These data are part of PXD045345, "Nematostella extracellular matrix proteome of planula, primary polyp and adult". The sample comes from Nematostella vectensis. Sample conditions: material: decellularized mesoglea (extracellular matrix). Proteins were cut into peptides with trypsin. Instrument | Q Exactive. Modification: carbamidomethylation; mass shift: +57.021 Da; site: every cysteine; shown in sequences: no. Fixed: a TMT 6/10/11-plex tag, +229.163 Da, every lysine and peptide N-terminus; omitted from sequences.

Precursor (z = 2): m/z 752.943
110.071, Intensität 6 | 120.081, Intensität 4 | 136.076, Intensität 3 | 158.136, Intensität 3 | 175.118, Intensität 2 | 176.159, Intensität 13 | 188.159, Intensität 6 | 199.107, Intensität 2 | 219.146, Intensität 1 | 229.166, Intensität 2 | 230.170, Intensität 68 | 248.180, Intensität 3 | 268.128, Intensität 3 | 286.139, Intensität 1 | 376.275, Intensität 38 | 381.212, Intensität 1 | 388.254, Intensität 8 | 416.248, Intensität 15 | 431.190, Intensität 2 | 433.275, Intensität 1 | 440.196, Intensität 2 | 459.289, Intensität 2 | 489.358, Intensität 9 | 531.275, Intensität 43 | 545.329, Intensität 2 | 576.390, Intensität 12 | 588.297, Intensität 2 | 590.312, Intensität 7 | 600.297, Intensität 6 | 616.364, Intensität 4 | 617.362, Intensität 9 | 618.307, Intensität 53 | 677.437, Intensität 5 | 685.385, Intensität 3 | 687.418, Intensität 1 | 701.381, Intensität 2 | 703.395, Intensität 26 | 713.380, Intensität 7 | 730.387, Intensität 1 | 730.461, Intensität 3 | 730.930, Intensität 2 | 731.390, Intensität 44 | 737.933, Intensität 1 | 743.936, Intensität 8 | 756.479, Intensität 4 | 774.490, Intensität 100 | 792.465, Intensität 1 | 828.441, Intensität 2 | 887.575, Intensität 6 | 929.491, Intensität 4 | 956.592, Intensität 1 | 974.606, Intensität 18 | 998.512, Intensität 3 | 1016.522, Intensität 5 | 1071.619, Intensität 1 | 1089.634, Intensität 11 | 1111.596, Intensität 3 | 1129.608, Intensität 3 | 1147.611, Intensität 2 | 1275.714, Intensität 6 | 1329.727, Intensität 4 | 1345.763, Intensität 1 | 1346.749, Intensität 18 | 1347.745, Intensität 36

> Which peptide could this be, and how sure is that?
WDSIPTSIK (99%)

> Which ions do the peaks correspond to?
y5 at 774.490, tag ion at 230.170, b3 at 618.307, b4 at 731.390, b2 at 531.275, y1 at 376.275, a4 at 703.395, y7 at 974.606, b1 at 416.248, y3 at 576.390, y8 at 1089.634, y2 at 489.358, precursor-18(2+) at 743.936, a1 at 388.254, b4-18 at 713.380, a3 at 590.312, b3-18 at 600.297, y6 at 887.575, b7 at 1016.522, y4 at 677.437, y5-18 at 756.479, b6 at 929.491, b7-18 at 998.512, int. PTS-18 at 268.128, b8 at 1129.608, b8-18 at 1111.596, b5 at 828.441, int. PT at 199.107, y8-18 at 1071.619, int. PTS at 286.139, y7-18 at 956.592